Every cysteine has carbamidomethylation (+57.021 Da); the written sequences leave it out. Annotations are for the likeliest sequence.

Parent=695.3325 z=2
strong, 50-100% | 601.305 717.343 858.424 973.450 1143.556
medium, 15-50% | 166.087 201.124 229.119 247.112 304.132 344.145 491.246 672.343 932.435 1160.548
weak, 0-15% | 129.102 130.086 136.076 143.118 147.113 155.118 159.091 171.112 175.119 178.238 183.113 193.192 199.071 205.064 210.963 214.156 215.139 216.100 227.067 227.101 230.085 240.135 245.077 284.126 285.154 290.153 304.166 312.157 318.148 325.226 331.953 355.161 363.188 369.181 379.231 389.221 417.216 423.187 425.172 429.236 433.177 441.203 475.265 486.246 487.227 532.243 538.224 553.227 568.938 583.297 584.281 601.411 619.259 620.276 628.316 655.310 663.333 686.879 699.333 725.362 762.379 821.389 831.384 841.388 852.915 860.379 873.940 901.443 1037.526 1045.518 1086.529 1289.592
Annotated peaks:
m/z 143.118: GI-CO internal
m/z 159.091: imm(W)
m/z 171.112: GI internal
m/z 175.119: y1
m/z 183.113: b2-CH4SO
m/z 201.124: ID-CO internal
m/z 205.064: M[+15.9949]G internal
m/z 216.100: NT internal
m/z 229.119: ID internal
m/z 240.135: b3-CH4SO
m/z 247.112: b2
m/z 304.132: b3
m/z 318.148: M[+15.9949]GI internal
m/z 389.221: a4
m/z 417.216: b4
m/z 433.177: M[+15.9949]GID internal
m/z 486.246: y4-H2O
m/z 487.227: y8++
m/z 532.243: b5
m/z 583.297: y5-H2O
m/z 584.281: y5-NH3
m/z 601.305: y5
m/z 655.310: y6-NH3
m/z 663.333: parent-CH4SO++
m/z 672.343: y6
m/z 725.362: b7-CH4SO
m/z 841.388: y7-NH3
m/z 858.424: y7
m/z 973.450: y8
m/z 1086.529: y9
m/z 1143.556: y10
Proposed sequence: VM[+15.9949]GIDWAPNTNR
Confidence: 99%
Monoisotopic mass: 1388.6507 Da

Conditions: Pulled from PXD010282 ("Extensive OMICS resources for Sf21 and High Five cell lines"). Organisms in this study: Spodoptera frugiperda and Trichoplusia ni. Conditions of this sample: strain: High Five; material: cells; extract: tryptic peptides, high pH reversed-phase prefractionated; method: MaxQuant Andromeda peak list, HCD FTMS. The proteins had been digested by trypsin. Fragment peaks have been charge-reduced to 1+ wherever their charge could be determined.